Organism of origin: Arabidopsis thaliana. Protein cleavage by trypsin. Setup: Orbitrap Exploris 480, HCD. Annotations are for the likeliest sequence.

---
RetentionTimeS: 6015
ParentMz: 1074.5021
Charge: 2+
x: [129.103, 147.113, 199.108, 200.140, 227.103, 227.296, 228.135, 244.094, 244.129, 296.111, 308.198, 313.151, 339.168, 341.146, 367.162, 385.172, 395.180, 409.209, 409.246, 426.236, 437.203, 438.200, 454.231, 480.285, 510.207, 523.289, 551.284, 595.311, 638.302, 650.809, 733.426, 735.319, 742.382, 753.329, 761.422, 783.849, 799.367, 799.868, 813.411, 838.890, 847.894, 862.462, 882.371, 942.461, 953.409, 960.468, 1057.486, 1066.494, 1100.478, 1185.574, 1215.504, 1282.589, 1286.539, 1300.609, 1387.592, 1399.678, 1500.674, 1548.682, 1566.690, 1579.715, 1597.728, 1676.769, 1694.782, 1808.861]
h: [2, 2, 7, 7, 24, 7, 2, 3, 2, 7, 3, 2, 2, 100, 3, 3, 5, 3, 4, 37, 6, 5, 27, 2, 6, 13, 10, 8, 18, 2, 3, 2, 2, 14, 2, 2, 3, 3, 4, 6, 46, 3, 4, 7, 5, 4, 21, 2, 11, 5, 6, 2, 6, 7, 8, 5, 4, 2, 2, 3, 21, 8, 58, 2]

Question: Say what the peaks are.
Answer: 147.113 y1 +K; 296.111 y2 +C[Methylthio]; 395.180 y3 +V; 510.207 y4 +D; 638.302 y5 +K; 753.329 y6 +D; 882.371 y7 +E; 953.409 y8 +A; 1100.478 y9 +F; 1215.504 y10 +D; 1286.539 y11 +A; 1387.592 y12 +T; 1500.674 y13 +L; 1597.728 y14 +P; 799.367 y14²⁺; 1694.782 y15 +P; 847.894 y15²⁺; 227.103 b2 +PE; 341.146 b3 +N; 454.231 b4 +L; 551.284 b5 +P; 761.422 b7 +PL; 862.462 b8 +T; 129.103 y1-H2O; 735.319 y6-H2O; 1579.715 y14-H2O; 1676.769 y15-H2O; 838.890 y15-H2O²⁺; 437.203 b4-NH3; 199.108 a2; 313.151 a3; 426.236 a4; 523.289 a5; 733.426 a7; 200.140 internal NL-CO; 228.135 internal NL; 244.094 internal EN; 244.129 internal DK; 308.198 internal LPP; 409.246 internal PPLT; 480.285 internal PPLTA; 595.311 internal PPLTAD; 799.868 y14²⁺ 13C

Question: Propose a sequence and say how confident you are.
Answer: PENLPPLTADFAEDKDVC[Methylthio]K - 99%

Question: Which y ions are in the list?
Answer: y1, y2, y3, y4, y5, y6, y7, y8, y9, y10, y11, y12, y13, y14 and y15.

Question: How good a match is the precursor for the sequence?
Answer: With a calculated m/z of 1074.5030, the error comes to -0.9 ppm.

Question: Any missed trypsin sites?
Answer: It contains 1, located after K15.

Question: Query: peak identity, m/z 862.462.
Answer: The peak at m/z 862.462 comes from b8, that is, the first 8 residues (PENLPPLT), charge 1+.